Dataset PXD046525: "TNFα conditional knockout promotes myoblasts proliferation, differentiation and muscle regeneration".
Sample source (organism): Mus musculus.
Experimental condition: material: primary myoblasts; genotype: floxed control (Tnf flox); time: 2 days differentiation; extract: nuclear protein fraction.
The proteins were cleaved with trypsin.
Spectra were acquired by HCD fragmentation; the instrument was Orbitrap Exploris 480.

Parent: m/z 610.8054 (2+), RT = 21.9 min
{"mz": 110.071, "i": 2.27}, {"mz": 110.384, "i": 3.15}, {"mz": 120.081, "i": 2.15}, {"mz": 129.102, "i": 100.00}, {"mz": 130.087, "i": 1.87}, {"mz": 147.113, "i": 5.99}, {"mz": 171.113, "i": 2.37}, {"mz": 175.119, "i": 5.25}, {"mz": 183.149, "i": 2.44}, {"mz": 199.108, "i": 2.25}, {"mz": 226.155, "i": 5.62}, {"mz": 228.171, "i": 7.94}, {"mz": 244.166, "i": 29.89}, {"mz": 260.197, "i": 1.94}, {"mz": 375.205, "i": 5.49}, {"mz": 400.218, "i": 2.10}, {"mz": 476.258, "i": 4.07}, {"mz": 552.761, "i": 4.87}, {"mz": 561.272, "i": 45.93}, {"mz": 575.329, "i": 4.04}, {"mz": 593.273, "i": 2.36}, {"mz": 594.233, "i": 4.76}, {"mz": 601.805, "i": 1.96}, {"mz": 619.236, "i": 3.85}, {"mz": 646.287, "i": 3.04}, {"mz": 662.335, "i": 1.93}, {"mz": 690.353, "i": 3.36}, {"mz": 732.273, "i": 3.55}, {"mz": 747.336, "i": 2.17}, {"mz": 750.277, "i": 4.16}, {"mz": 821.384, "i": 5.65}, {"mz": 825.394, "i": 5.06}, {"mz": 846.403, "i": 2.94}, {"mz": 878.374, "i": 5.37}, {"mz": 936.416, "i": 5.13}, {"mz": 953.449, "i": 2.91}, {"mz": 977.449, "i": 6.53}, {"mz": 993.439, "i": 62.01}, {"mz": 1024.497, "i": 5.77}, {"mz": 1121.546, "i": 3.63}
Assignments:
| m/z | ion |
|---|---|
| 129.102 | y1-H2O |
| 130.087 | y1-NH3 |
| 147.113 | y1 |
| 226.155 | y2-H2O |
| 228.171 | b2 |
| 244.166 | y2 |
| 375.205 | y3 |
| 400.218 | b4 |
| 476.258 | y4 |
| 552.761 | y10-NH3(2+) |
| 561.272 | y10(2+) |
| 575.329 | y5 |
| 601.805 | precursor-H2O(2+) |
| 646.287 | b6 |
| 690.353 | y6 |
| 821.384 | y7 |
| 846.403 | b8 |
| 936.416 | y8 |
| 977.449 | b9 |
| 993.439 | y9 |
| 1121.546 | y10 |
Top hit: VKGDMDVTMPK - 99%
Chemical formula: C51H89N13O17S2
Calculated monoisotopic mass: 1219.5941 Da
Explained intensity: 83%
Bonds covered: 10 of 10
Protein's organism: Mus musculus
Stretches of unproven order: none
Probable co-eluting peptide: TPAQYDASELK (2+, m/z 611.80): b2 199.108, y2 260.197, y6 662.335, b7 747.336, y7 825.394, y9 1024.497